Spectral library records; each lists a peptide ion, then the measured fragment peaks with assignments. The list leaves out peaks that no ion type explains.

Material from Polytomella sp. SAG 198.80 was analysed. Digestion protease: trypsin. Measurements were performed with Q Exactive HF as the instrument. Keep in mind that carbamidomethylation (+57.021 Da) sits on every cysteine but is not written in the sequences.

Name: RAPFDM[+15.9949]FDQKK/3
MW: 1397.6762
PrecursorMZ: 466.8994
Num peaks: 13
120.081 11 F immonium
129.102 23 y1-H2O
147.113 8 y1
228.145 17 b2
275.207 6 y2
444.273 15 a4
445.567 7 precursor-CH4SO^3
472.268 28 b4
518.292 16 y4
587.293 100 b5
665.355 28 y5
670.329 8 b6-CH4SO
734.327 9 b6
Probability correct: 0.99

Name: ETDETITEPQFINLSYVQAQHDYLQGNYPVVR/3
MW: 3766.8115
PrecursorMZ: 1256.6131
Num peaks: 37
226.117 2 internal-PQ
245.077 1 internal-DE
328.113 3 b3-H2O
346.125 2 b3
373.188 3 internal-PQF
447.172 1 a4
457.157 2 b4-H2O
470.309 4 y4
475.170 1 b4
486.271 2 internal-PQFI
558.204 8 b5-H2O
576.217 3 b5
600.308 1 internal-PQFIN
633.360 1 y5
671.285 2 b6-H2O
713.393 3 internal-PQFINL
772.329 2 b7-H2O
790.341 3 b7
804.439 8 y7
885.932 3 y15-NH3^2
894.432 2 y15^2
932.489 7 y8
1045.561 5 y9
1069.011 3 y18^2
1182.580 16 y20^2
1208.644 20 y10
1239.112 7 y21^2
1312.663 13 y22^2
1323.665 15 y11
1376.678 7 y23^2
1425.205 100 y24^2
1460.718 30 y12
1481.236 5 y25-NH3^2
1659.811 27 y14
1787.866 33 y15
1886.949 22 y16
2137.035 33 y18
Probability correct: 0.99

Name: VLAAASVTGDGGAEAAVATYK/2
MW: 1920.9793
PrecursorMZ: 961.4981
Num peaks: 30
185.165 1 a2
213.160 4 b2
214.118 1 internal-AAA
256.165 2 internal-LAA
284.197 8 b3
310.175 3 y2
313.188 2 internal-AAVA
327.203 3 internal-LAAA
355.235 3 b4
398.276 1 a5
411.225 6 y3
426.273 2 b5
464.251 2 y4-H2O
482.261 14 y4
495.291 7 b6-H2O
513.307 1 b6
581.331 7 y5
594.365 2 b7-H2O
652.364 8 y6
723.405 8 y7
852.457 4 y8
923.473 4 y9
980.508 4 y10
1019.510 4 y11-H2O
1037.525 26 y11
1152.547 7 y12
1209.576 57 y13
1310.623 100 y14
1409.683 20 y15
1496.714 37 y16
Probability correct: 0.99